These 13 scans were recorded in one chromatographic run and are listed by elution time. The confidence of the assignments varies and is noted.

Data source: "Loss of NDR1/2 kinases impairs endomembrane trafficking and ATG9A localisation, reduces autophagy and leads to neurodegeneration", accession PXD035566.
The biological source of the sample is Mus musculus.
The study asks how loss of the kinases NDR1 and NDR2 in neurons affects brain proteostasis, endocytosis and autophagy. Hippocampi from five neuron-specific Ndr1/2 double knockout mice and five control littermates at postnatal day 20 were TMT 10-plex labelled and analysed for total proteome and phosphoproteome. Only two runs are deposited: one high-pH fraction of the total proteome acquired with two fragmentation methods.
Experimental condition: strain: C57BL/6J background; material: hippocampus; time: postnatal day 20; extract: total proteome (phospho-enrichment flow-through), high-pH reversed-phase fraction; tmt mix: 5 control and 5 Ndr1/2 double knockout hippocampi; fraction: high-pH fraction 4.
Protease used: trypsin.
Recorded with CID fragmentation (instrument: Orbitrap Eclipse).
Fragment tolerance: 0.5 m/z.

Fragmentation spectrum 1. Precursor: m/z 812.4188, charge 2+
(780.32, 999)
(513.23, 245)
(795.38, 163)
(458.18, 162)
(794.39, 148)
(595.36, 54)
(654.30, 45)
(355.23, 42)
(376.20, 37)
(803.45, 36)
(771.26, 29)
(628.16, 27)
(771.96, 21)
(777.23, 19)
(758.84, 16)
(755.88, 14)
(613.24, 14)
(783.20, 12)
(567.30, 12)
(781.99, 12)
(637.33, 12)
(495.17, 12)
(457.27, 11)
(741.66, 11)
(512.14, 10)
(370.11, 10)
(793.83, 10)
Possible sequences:
1. [Acetyl]-AANATM[Oxidation]ATSGSARK[TMT6plex] [60%]
2. another sequence or form [40%]
Fragment annotation:
| m/z | ion |
|---|---|
| 376.20 | y1 |
| 628.16 | y10^2+ |
| 654.30 | y11-H2O^2+ |
| 803.45 | parent-H2O^2+ |

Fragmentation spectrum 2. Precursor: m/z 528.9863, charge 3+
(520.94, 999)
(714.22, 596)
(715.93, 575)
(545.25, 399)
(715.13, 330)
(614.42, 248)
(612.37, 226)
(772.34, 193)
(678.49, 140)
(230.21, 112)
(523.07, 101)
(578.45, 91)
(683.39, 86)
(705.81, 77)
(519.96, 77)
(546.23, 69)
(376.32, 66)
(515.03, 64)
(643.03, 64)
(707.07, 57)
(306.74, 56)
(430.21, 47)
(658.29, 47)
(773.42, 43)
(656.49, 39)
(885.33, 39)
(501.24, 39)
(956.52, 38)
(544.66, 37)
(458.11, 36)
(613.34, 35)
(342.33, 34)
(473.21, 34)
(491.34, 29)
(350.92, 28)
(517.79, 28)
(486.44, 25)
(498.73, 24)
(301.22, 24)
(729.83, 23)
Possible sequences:
1. [TMT6plex]-AEDLNIAPRK[TMT6plex] [99%]
Precursor mass error: -1.9 ppm | Cleavages seen: 8 of 9 | Organism: Mus musculus
Fragment annotation:
| m/z | ion |
|---|---|
| 301.22 | b1 |
| 376.32 | y1 |
| 430.21 | b2 |
| 520.94 | y7^2+ |
| 523.07 | parent-H2O^3+ |
| 545.25 | b3 |
| 546.23 | b3 isotope |
| 578.45 | y8^2+ |
| 612.37 | y3-NH3 |
| 613.34 | y3-NH3 isotope |
| 643.03 | y9^2+ |
| 658.29 | b4 |
| 683.39 | y4-NH3 |
| 772.34 | b5 |
| 773.42 | b5 isotope |
| 885.33 | b6 |
| 956.52 | b7 |

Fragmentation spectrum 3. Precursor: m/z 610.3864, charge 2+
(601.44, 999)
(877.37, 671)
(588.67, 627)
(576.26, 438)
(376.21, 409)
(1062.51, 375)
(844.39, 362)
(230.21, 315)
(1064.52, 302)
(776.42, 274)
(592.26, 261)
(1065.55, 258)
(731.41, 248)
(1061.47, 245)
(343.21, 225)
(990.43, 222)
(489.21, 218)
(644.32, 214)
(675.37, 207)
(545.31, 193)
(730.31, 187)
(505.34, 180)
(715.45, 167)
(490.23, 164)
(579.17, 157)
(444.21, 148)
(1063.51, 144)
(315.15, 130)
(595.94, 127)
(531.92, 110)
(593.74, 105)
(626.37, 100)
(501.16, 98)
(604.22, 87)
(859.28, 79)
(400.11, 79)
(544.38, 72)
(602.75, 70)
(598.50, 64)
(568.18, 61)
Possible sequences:
1. [TMT6plex]-LTTVAEK[TMT6plex] [99%]
Precursor mass error: -0.6 ppm | Cleavages seen: 6 of 6
Fragment annotation:
| m/z | ion |
|---|---|
| 315.15 | a1 |
| 343.21 | b1 |
| 376.21 | y1 |
| 444.21 | b2 |
| 505.34 | y2 |
| 545.31 | b3 |
| 576.26 | y3 |
| 601.44 | parent-H2O^2+ |
| 626.37 | b4-H2O |
| 644.32 | b4 |
| 675.37 | y4 |
| 715.45 | b5 |
| 776.42 | y5 |
| 844.39 | b6 |
| 877.37 | y6 |

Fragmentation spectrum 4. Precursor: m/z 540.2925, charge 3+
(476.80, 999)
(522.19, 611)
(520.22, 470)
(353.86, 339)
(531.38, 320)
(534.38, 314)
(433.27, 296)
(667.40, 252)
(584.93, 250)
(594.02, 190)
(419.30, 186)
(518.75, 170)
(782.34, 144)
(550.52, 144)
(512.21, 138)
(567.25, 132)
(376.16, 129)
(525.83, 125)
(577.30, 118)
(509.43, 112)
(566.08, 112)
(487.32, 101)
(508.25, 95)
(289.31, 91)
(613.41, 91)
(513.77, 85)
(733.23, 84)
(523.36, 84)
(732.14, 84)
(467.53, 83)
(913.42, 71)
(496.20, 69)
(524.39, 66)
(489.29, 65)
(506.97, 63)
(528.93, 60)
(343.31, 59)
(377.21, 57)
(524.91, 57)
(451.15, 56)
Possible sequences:
1. [TMT6plex]-LPHEMDFSGK[TMT6plex] [99%]
Precursor mass error: -2.1 ppm | Cleavages seen: 8 of 9 | Organism: Mus musculus
Fragment annotation:
| m/z | ion |
|---|---|
| 289.31 | b3^2+ |
| 343.31 | b1 |
| 353.86 | b4^2+ |
| 376.16 | y1 |
| 419.30 | b5^2+ |
| 433.27 | y2 |
| 476.80 | b6^2+ |
| 520.22 | y3 |
| 522.19 | y7^2+ |
| 534.38 | parent-H2O^3+ |
| 550.52 | b7^2+ |
| 577.30 | b3 |
| 584.93 | b8-H2O^2+ |
| 594.02 | b8^2+ |
| 613.41 | b9-H2O^2+ |
| 667.40 | y4 |
| 782.34 | y5 |
| 913.42 | y6 |

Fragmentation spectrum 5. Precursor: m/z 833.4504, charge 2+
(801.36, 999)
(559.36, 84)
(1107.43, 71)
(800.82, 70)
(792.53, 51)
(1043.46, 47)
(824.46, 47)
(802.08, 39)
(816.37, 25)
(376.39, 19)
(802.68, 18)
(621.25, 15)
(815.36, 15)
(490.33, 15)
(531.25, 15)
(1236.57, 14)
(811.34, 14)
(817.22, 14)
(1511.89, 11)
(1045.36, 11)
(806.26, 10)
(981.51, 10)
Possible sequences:
1. [TMT6plex]-SLEPLM[Oxidation]EMNK[TMT6plex] [90%]
Precursor mass error: -1.2 ppm | Cleavages seen: 3 of 9 | Organism: Mus musculus
Fragment annotation:
| m/z | ion |
|---|---|
| 490.33 | y2 |
| 531.25 | a3 |
| 559.36 | b3 |
| 621.25 | y3 |
| 824.46 | parent-H2O^2+ |
| 1107.43 | y7 |

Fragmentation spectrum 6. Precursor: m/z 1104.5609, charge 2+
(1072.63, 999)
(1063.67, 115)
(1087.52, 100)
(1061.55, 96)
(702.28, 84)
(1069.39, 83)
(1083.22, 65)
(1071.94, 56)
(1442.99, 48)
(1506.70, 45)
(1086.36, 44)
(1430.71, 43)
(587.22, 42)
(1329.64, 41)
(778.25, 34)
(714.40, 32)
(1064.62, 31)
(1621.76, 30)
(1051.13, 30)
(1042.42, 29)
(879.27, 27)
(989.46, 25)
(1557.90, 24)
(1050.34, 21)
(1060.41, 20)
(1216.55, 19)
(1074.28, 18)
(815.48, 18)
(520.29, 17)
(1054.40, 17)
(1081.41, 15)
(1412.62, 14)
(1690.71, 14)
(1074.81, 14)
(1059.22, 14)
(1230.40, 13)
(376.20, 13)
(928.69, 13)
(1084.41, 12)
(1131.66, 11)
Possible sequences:
1. [TMT6plex]-NQDDSSLLNLTPYPM[Oxidation]VR [90%]
Precursor mass error: -1.0 ppm | Cleavages seen: 7 of 16 | Organism: Mus musculus
Fragment annotation:
| m/z | ion |
|---|---|
| 587.22 | b3 |
| 702.28 | b4 |
| 778.25 | y6 |
| 879.27 | y7 |
| 989.46 | b7 |
| 1216.55 | b9 |
| 1329.64 | b10 |
| 1412.62 | b11-H2O |
| 1430.71 | b11 |
| 1506.70 | y13 |
| 1621.76 | y14 |
| 1690.71 | b13 |

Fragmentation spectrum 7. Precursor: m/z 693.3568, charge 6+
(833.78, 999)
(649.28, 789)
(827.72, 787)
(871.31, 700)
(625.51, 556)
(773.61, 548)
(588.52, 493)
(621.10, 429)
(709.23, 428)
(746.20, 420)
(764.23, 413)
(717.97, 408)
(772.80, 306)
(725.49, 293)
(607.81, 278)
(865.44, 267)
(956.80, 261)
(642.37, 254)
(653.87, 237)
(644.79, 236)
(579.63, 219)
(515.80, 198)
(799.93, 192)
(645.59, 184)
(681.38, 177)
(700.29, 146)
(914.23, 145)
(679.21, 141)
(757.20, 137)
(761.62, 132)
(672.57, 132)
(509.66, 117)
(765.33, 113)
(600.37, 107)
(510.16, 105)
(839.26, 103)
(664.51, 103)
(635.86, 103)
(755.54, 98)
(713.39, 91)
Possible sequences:
1. [TMT6plex]-QLSDIEERHNHDLSSYQDTIQQLENELRGTK[TMT6plex] [90%]
Precursor mass error: -1.5 ppm | Cleavages seen: 3 of 30 | Organism: Mus musculus
Fragment annotation:
| m/z | ion |
|---|---|
| 588.52 | y8^2+ |
| 833.78 | b19^3+ |
| 871.31 | b20^3+ |

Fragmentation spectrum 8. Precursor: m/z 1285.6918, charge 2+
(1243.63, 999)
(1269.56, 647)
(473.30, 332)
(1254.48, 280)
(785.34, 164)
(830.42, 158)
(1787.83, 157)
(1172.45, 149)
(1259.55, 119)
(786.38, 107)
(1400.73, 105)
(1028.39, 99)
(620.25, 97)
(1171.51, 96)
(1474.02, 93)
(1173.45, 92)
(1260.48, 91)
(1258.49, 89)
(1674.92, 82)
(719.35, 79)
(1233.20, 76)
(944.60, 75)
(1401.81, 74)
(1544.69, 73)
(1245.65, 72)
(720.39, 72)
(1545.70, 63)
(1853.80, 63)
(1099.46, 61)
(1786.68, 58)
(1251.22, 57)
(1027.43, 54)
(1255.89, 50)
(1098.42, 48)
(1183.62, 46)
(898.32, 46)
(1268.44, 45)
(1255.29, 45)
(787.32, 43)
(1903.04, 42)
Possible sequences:
1. [TMT6plex]-LQQADIEATLSPNLQPLGNYR [90%]
Precursor mass error: -0.5 ppm | Cleavages seen: 7 of 20 | Organism: Mus musculus
Fragment annotation:
| m/z | ion |
|---|---|
| 719.35 | y6 |
| 785.34 | b5 |
| 786.38 | b5 isotope |
| 830.42 | y7-NH3 |
| 898.32 | b6 |
| 1027.43 | b7 |
| 1098.42 | b8 |
| 1171.51 | y10 |
| 1258.49 | y11 |

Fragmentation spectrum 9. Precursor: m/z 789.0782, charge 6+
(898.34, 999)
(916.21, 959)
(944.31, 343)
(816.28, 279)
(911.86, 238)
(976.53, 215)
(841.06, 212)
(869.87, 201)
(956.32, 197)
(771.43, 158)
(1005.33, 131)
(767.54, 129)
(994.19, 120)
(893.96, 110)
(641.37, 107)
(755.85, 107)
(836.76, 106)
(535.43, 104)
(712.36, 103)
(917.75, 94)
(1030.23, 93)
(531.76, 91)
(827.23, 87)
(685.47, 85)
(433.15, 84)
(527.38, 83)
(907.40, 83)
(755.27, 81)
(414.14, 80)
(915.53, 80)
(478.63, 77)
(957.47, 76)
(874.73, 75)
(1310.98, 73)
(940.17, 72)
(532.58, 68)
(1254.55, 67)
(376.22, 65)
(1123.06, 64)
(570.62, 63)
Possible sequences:
1. [TMT6plex]-ALINADELANDVAGAEALLDRHQEHK[TMT6plex]GEIDAHEDSFK[TMT6plex] [90%]
Precursor mass error: -2.0 ppm | Cleavages seen: 12 of 36 | Organism: Mus musculus
Fragment annotation:
| m/z | ion |
|---|---|
| 376.22 | y1 |
| 414.14 | b2 |
| 478.63 | b7^2+ |
| 527.38 | b3 |
| 531.76 | y7^2+ |
| 535.43 | b8^2+ |
| 570.62 | b9^2+ |
| 641.37 | b4 |
| 685.47 | b11^2+ |
| 712.36 | b5 |
| 827.23 | b6 |
| 956.32 | b7 |
| 957.47 | b7 isotope |
| 1254.55 | b10 |

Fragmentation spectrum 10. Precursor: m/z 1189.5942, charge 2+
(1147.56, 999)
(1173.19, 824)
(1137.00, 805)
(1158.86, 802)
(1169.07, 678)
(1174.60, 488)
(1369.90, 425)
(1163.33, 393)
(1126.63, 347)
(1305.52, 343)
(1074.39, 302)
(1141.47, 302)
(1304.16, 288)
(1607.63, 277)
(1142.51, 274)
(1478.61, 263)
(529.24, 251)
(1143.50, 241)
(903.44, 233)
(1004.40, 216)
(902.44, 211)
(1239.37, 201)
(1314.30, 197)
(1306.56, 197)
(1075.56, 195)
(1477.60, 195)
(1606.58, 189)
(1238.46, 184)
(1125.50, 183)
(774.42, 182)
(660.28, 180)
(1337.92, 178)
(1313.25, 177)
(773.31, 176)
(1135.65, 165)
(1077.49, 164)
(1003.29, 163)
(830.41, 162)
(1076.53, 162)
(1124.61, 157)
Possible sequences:
1. [TMT6plex]-LGEMIETAYGENFAC[Carbamidomethyl]SK[TMT6plex] [90%]
Precursor mass error: +1.6 ppm | Cleavages seen: 6 of 16 | Organism: Mus musculus
Fragment annotation:
| m/z | ion |
|---|---|
| 529.24 | b3 |
| 660.28 | b4 |
| 773.31 | b5 |
| 902.44 | b6 |
| 1074.39 | b8 |
| 1075.56 | b8 isotope |
| 1141.47 | y8 |
| 1142.51 | y8 isotope |

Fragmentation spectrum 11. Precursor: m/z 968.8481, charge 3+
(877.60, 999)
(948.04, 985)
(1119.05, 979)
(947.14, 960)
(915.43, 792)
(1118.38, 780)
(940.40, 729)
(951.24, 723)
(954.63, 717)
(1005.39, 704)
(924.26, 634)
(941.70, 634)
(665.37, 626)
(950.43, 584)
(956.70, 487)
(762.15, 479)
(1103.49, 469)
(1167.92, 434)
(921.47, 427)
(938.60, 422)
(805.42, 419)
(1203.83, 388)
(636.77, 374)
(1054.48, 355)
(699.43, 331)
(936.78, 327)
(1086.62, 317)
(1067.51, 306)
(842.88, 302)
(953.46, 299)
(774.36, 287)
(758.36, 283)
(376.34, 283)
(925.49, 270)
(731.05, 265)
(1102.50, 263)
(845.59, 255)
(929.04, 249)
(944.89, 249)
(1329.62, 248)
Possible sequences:
1. [TMT6plex]-VLEYVATGALLTDGPGLQDPC[Carbamidomethyl]EK[TMT6plex] [90%]
Precursor mass error: -4.5 ppm | Cleavages seen: 9 of 22
Fragment annotation:
| m/z | ion |
|---|---|
| 376.34 | y1 |
| 636.77 | y9^2+ |
| 665.37 | y3 |
| 731.05 | b12^2+ |
| 762.15 | y4 |
| 950.43 | y16^2+ or b17^2+ |
| 1005.39 | y6 |
| 1118.38 | y7 |
| 1167.92 | y20^2+ |
| 1329.62 | y10 |

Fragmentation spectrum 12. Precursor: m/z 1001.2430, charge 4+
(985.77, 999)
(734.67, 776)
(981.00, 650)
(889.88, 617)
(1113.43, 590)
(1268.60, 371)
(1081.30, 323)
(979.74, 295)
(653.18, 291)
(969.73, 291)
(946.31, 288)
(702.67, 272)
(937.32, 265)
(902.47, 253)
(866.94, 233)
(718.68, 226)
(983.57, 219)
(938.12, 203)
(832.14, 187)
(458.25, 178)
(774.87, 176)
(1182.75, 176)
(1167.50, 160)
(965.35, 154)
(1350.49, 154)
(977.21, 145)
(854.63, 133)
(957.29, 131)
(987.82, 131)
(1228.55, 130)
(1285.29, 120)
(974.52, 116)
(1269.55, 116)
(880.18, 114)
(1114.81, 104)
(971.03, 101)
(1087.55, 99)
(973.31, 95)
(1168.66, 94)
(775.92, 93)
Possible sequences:
1. [TMT6plex]-IDPLTLDGLHMLNDPDM[Oxidation]VLADPATEDTFRM[Oxidation]DRL [90%]
Precursor mass error: +0.1 ppm | Cleavages seen: 8 of 32 | Organism: Mus musculus
Fragment annotation:
| m/z | ion |
|---|---|
| 458.25 | b2 |
| 653.18 | b10^2+ |
| 718.68 | b11^2+ |
| 734.67 | y12^2+ |
| 774.87 | b12^2+ or y20-H2O^3+ |
| 832.14 | b13^2+ |
| 854.63 | a6 |
| 889.88 | b14^2+ |
| 983.57 | y25^3+ |
| 1113.43 | y19^2+ |
| 1167.50 | b9 |
| 1168.66 | b9 isotope |
| 1268.60 | b21^2+ |

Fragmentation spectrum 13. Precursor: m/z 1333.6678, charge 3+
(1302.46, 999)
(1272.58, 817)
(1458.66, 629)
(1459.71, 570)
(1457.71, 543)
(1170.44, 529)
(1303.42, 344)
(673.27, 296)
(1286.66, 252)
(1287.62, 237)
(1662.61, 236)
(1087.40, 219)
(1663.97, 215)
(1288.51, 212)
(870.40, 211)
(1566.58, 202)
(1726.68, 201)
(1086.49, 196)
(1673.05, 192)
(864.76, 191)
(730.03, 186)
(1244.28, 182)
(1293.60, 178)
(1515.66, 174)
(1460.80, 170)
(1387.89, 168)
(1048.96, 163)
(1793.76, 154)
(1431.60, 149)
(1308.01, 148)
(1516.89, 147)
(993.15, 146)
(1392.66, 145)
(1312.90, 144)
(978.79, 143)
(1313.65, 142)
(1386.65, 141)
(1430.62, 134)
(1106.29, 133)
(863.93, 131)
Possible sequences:
1. [TMT6plex]-EGLREC[Carbamidomethyl]QNQIPGNPC[Carbamidomethyl]ILEFEVSITDLVQNGSPR [90%]
Precursor mass error: -0.3 ppm | Cleavages seen: 6 of 32 | Organism: Mus musculus
Fragment annotation:
| m/z | ion |
|---|---|
| 870.40 | y8 |
| 1048.96 | b16^2+ |
| 1086.49 | y10 |
| 1286.66 | y12 |
| 1287.62 | y12 isotope |
| 1308.01 | b20^2+ |
| 1457.71 | b10 |